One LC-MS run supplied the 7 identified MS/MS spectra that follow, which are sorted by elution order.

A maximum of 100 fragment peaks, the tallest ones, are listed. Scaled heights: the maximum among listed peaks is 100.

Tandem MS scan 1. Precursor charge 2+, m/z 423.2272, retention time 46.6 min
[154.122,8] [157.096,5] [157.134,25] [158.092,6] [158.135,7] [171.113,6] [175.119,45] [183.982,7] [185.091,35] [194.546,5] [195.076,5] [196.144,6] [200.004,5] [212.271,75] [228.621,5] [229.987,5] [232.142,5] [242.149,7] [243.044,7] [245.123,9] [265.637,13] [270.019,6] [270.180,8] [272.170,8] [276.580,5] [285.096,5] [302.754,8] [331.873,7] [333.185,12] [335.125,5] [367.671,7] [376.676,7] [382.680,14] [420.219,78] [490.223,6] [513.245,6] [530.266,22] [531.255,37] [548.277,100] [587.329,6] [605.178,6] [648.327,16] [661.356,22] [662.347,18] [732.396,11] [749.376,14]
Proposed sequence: [+42.0106]-AALQSASR - confident
Peak labels:
m/z 175.119: y1+
m/z 333.185: y3+
m/z 420.219: y4+
m/z 548.277: y5+
m/z 661.356: y6+
m/z 732.396: y7+
m/z 185.091: b2+
m/z 158.092: y1-NH3+
m/z 245.123: y2-NH3+
m/z 530.266: y5-H2O+
m/z 531.255: y5-NH3+
m/z 265.637: y5-H2O++
m/z 157.096: a2+
m/z 270.180: a3+
m/z 242.149: internal-LQ

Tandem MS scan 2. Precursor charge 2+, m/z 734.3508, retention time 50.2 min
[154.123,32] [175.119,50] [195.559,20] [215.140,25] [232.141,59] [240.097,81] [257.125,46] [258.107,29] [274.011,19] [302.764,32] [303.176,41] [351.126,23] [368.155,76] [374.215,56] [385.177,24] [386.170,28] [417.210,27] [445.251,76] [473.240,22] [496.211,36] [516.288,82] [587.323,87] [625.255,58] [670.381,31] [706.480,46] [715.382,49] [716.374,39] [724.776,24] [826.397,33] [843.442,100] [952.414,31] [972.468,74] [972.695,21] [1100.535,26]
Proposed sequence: [-17.0265]-QQQQEQQAAAAAGR - confident
Peak labels:
m/z 175.119: y1+
m/z 232.141: y2+
m/z 303.176: y3+
m/z 374.215: y4+
m/z 445.251: y5+
m/z 516.288: y6+
m/z 587.323: y7+
m/z 715.382: y8+
m/z 843.442: y9+
m/z 972.468: y10+
m/z 1100.535: y11+
m/z 240.097: b2+
m/z 368.155: b3+
m/z 496.211: b4+
m/z 625.255: b5+
m/z 952.414: b8+
m/z 351.126: b3-NH3+
m/z 257.125: internal-QQ
m/z 258.107: internal-QE

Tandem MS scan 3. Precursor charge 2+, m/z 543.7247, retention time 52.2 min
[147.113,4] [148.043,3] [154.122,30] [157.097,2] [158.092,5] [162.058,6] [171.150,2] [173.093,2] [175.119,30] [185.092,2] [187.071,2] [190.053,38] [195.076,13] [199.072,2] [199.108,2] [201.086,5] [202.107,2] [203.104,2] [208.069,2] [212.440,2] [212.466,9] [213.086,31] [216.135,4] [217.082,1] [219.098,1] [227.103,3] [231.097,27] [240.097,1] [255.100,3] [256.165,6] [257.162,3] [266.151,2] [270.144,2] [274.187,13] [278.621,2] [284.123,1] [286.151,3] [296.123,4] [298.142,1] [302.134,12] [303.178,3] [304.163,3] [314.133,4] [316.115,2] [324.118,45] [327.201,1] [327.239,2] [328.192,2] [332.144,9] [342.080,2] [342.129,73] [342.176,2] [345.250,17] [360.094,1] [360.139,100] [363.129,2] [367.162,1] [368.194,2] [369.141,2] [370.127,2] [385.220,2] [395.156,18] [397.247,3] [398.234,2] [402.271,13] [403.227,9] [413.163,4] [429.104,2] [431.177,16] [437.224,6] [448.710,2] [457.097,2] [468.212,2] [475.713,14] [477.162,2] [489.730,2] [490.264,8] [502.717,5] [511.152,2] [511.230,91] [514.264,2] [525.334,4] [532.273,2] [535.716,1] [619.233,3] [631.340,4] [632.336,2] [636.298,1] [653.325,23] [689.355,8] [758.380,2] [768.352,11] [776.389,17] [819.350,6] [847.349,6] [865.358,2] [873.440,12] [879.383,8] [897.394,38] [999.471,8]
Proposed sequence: [+42.0106]-M[+15.9949]EDYSEVR - confident
Peak labels:
m/z 175.119: y1+
m/z 274.187: y2+
m/z 403.227: y3+
m/z 490.264: y4+
m/z 653.325: y5+
m/z 768.352: y6+
m/z 897.394: y7+
m/z 190.053: b1+
m/z 158.092: y1-NH3+
m/z 257.162: y2-NH3+
m/z 385.220: y3-H2O+
m/z 636.298: y5-NH3+
m/z 879.383: y7-H2O+
m/z 255.100: b2-CH4SO+
m/z 162.058: a1+

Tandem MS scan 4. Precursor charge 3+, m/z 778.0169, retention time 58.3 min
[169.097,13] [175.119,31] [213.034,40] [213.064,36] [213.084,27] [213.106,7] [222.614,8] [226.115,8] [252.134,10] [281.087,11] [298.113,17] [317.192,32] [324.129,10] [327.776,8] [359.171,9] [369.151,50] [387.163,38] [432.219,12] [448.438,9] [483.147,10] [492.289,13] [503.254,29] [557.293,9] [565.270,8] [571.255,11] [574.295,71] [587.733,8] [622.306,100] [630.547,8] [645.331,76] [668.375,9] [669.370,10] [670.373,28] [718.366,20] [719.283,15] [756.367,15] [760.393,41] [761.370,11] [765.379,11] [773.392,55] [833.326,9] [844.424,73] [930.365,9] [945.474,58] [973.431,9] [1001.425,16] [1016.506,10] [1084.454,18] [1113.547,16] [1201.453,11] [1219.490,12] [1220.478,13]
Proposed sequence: SGGGGAPSSSGTSDGGPATAQAAADAAR - probable
Peak labels:
m/z 175.119: y1+
m/z 317.192: y3+
m/z 432.219: y4+
m/z 503.254: y5+
m/z 252.134: y5++
m/z 574.295: y6+
m/z 645.331: y7+
m/z 773.392: y8+
m/z 844.424: y9+
m/z 945.474: y10+
m/z 1016.506: y11+
m/z 1113.547: y12+
m/z 557.293: y12++
m/z 973.431: y22++
m/z 387.163: b6+
m/z 571.255: b8+
m/z 1219.490: b16+
m/z 756.367: y8-NH3+
m/z 298.113: b5-H2O+
m/z 369.151: b6-H2O+
m/z 1201.453: b16-H2O+
m/z 169.097: internal-AP

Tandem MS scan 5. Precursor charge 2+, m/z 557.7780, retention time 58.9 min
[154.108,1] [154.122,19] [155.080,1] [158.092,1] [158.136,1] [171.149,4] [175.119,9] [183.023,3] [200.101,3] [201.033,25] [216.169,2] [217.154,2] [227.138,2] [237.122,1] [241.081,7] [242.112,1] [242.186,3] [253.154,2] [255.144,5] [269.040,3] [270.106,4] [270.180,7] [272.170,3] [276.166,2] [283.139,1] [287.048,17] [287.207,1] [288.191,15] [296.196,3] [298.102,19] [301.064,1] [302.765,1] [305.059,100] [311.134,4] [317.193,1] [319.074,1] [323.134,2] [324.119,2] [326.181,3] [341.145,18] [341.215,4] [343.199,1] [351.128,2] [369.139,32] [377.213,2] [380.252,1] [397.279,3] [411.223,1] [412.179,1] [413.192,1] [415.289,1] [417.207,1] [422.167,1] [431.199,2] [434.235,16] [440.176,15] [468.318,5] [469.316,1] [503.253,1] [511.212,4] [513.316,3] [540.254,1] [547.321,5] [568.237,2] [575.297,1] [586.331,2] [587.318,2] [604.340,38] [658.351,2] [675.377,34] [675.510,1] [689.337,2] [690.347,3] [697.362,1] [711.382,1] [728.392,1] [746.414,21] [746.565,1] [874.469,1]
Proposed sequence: [-17.0265]-QEGAAAGLGTTR - confident
Peak labels:
m/z 175.119: y1+
m/z 276.166: y2+
m/z 377.213: y3+
m/z 434.235: y4+
m/z 547.321: y5+
m/z 604.340: y6+
m/z 675.377: y7+
m/z 746.414: y8+
m/z 874.469: y10+
m/z 241.081: b2+
m/z 298.102: b3+
m/z 369.139: b4+
m/z 440.176: b5+
m/z 511.212: b6+
m/z 568.237: b7+
m/z 158.092: y1-NH3+
m/z 417.207: y4-NH3+
m/z 586.331: y6-H2O+
m/z 587.318: y6-NH3+
m/z 658.351: y7-NH3+
m/z 351.128: b4-H2O+
m/z 422.167: b5-H2O+
m/z 270.106: a3+
m/z 341.145: a4+
m/z 412.179: a5+
m/z 200.101: internal-GAA

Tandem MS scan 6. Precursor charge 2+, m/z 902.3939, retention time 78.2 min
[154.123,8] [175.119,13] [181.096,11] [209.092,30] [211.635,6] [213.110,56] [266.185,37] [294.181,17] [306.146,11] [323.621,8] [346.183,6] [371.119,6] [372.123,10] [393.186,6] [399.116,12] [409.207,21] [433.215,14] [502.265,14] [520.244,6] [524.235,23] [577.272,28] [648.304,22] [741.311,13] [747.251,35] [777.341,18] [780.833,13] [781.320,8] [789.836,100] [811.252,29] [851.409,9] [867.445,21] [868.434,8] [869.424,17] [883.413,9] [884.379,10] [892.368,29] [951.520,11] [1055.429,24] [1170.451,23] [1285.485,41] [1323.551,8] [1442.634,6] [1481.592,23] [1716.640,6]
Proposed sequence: QPPPVDDYDEAGSSGGGR - confident
Peak labels:
m/z 175.119: y1+
m/z 346.183: y4+
m/z 433.215: y5+
m/z 520.244: y6+
m/z 577.272: y7+
m/z 648.304: y8+
m/z 777.341: y9+
m/z 892.368: y10+
m/z 1055.429: y11+
m/z 1170.451: y12+
m/z 1285.485: y13+
m/z 1481.592: y15+
m/z 741.311: y15++
m/z 789.836: y16++
m/z 780.833: y16-H2O++
m/z 781.320: y16-NH3++
m/z 209.092: b2-NH3+
m/z 306.146: b3-NH3+
m/z 502.265: b5-NH3+
m/z 294.181: internal-PPV
m/z 409.207: internal-PPVD
m/z 524.235: internal-PPVDD

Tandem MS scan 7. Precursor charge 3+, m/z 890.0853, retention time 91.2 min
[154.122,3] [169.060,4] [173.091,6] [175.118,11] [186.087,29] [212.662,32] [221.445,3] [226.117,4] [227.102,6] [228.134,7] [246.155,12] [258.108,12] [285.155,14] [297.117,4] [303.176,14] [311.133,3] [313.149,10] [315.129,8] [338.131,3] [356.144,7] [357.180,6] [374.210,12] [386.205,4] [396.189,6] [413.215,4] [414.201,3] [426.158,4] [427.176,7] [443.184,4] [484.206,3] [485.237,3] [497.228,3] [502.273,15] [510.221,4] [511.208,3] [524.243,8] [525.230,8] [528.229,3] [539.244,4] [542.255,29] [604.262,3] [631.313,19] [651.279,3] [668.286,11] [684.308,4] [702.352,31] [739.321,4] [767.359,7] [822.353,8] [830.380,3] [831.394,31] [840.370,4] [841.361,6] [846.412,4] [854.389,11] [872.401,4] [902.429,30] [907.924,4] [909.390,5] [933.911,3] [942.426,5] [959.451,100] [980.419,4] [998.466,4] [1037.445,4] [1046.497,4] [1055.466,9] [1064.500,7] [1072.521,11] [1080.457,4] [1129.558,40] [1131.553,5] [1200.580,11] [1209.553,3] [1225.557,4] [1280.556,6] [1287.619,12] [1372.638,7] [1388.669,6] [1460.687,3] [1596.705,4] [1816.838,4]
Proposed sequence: GQVQEPQSPEEATSAGLGAEAEQAGAR - confident
Peak labels:
m/z 175.118: y1+
m/z 246.155: y2+
m/z 303.176: y3+
m/z 374.210: y4+
m/z 502.273: y5+
m/z 631.313: y6+
m/z 702.352: y7+
m/z 831.394: y8+
m/z 902.429: y9+
m/z 959.451: y10+
m/z 1072.521: y11+
m/z 1129.558: y12+
m/z 1200.580: y13+
m/z 1287.619: y14+
m/z 1388.669: y15+
m/z 907.924: y19++
m/z 186.087: b2+
m/z 285.155: b3+
m/z 413.215: b4+
m/z 542.255: b5+
m/z 767.359: b7+
m/z 854.389: b8+
m/z 1280.556: b12+
m/z 1596.705: b16+
m/z 942.426: y10-NH3+
m/z 169.060: b2-NH3+
m/z 396.189: b4-NH3+
m/z 524.243: b5-H2O+
m/z 525.230: b5-NH3+
m/z 173.091: internal-AT
m/z 226.117: internal-PQ
m/z 227.102: internal-EP
m/z 228.134: internal-QV
m/z 258.108: internal-QE
m/z 313.149: internal-PQS
m/z 338.131: internal-PEE-H2O
m/z 356.144: internal-PEE
m/z 485.237: internal-QVQE
m/z 528.229: internal-PEEAT
m/z 539.244: internal-PQSPE
m/z 668.286: internal-PQSPEE

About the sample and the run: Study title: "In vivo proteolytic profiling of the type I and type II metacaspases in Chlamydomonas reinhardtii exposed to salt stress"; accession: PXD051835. Sample from Chlamydomonas reinhardtii. The study maps in vivo protease substrates of the two metacaspases (type I and type II) of the green alga Chlamydomonas reinhardtii under standard conditions and salt stress. Wild type and each metacaspase mutant were differentially labelled at protein N-termini, mixed 1:1, and N-terminal peptides enriched, giving four mixed samples (two mutants by two conditions). Sample details: material: cells; extract: N-terminal peptides enriched by strong cation exchange; mix: wild type (light label) and metacaspase mutant (heavy label). The sample was digested using trypsin. Setup: Q Exactive HF, HCD.